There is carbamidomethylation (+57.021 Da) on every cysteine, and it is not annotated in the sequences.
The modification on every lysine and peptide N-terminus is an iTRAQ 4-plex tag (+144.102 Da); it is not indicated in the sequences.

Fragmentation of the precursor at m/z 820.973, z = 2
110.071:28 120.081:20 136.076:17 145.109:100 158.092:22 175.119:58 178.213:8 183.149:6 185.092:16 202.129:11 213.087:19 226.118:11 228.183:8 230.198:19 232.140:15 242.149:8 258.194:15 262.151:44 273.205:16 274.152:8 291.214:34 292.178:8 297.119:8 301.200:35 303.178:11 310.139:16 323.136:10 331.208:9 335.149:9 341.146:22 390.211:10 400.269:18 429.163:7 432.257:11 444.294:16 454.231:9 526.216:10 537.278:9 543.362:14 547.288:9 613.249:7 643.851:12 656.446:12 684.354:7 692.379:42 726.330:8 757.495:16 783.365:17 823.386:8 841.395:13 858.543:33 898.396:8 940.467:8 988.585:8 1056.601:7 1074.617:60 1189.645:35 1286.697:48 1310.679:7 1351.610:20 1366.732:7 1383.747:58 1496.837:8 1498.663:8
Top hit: IPPDSETTLVLVGR 99%
PTMs: only the fixed ones | Molecular formula: C70[13C]3H125N18[15N]O23 | Monoisotopic mass: 1639.9267 Da | Explained intensity: 56% | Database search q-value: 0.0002 | Protein: Band 3 anion transport protein (Slc4a1, P04919) | Location: 233-246 | Species: Mus musculus | Precursor neutral mass: 1639.931 Da | Residues the ladder does not order: S5-E6
Annotation: 145.109 (cleaved tag); 1074.617 (y10); 1383.747 (y13); 175.119 (y1); 1286.697 (y12); 692.379 (y13^2); 1189.645 (y11); 858.543 (y8); 158.092 (y1-17); 213.087 (int. PD); 230.198 (a1); 310.139 (int. PPD); 444.294 (y4); 185.092 (int. PD-28); 757.495 (y7); 232.140 (y2); 258.194 (b1); 543.362 (y5); 643.851 (y12^2); 656.446 (y6); 526.216 (int. PPDSE); 331.208 (y3); 429.163 (int. PDSE); 1056.601 (y10-18); 1366.732 (y13-17)

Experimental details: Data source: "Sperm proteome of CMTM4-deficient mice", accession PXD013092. Taxonomy: Mus musculus. Cmtm4 knockout mice made by CRISPR-Cas9 show male infertility. Sperm proteins from pooled knockout and wild-type mice were compared by iTRAQ-labelled quantitative proteomics. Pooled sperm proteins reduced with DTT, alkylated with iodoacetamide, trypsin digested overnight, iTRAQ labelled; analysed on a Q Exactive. The sample: material: sperm; itraq mix: Cmtm4 knockout and wild type. The peptides come from proteins digested with trypsin. Instrument used: Q Exactive.